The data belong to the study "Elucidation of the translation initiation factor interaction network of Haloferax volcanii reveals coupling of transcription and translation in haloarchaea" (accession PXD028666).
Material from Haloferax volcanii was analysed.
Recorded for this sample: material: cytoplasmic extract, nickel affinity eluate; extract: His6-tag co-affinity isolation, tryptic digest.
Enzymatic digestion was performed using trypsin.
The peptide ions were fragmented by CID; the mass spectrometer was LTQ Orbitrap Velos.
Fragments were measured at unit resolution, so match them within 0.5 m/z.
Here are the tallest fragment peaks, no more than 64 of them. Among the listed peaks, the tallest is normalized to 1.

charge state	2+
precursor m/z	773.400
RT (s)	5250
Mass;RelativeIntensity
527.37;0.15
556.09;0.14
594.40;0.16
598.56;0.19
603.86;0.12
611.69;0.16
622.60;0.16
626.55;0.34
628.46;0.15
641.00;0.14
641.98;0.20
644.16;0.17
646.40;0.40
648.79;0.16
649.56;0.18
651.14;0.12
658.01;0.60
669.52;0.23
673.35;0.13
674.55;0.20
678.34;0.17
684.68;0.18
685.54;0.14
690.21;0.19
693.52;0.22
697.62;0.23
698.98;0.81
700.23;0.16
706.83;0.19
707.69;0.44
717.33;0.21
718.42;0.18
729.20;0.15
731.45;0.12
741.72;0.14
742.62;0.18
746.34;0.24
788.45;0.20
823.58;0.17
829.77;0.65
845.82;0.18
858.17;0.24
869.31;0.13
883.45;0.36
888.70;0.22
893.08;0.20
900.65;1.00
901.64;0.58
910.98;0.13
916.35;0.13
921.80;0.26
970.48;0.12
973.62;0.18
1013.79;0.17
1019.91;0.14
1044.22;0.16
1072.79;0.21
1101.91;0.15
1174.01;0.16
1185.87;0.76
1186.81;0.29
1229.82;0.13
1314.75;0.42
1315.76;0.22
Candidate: DMGQTIAAGKVLEVN (0.99)
Modified residues: none | Calculated monoisotopic mass: 1544.7868 Da | Intensity explained: 42% | Backbone bonds with an ion: 9 of 14 | Measured neutral mass: 1544.785 Da | Residues the ladder does not order: D1-T5, G9-K10
Labelled peaks:
ion	m/z
y8	829.77
y9	900.65
y10	1013.79
b6	646.40
b7	717.33
b8	788.45
b10	973.62
b11	1072.79
b12	1185.87
b13	1314.75
b13^2	658.01
b14^2	707.69
b6-H2O	628.46
y9 iso1	901.64
b12 iso1	1186.81
b13 iso1	1315.76